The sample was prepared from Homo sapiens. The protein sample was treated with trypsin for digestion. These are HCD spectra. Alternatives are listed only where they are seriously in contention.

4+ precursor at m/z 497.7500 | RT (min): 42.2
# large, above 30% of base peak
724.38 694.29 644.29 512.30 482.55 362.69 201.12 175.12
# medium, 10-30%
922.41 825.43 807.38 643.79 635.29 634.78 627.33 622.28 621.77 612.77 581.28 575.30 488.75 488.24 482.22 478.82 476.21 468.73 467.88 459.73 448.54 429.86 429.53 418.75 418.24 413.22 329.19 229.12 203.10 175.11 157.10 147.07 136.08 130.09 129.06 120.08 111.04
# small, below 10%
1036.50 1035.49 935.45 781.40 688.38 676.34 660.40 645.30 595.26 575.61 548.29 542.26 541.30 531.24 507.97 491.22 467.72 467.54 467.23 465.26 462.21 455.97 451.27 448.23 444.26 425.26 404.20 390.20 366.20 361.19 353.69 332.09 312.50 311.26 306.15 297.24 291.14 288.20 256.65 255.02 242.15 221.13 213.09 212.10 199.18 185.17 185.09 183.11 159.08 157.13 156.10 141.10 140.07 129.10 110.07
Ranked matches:
#1 DLYRQMDLQTPDSHLR: 99%
Elemental formula: C84H134N26O28S; Intensity explained: 38%; Backbone bonds with an ion: 13 of 15; Neutral mass: 1986.971 Da
What each peak is:
110.07  H immonium
136.08  Y immonium
175.12  y_1+
201.12  a_2+
229.12  b_2+
256.65  y_4++
288.20  y_2+
353.69  y_6-H2O++
362.69  y_6++
413.22  y_7++
425.26  y_3+
448.23  internal-YRQ
468.73  y_8-NH3++
512.30  y_4+
531.24  internal-RQMD
548.29  b_4+
627.33  y_5+
676.34  b_5+
724.38  y_6+
807.38  b_6+
825.43  y_7+
922.41  b_7+
1035.49  b_8+
1036.50  b_8+ M+1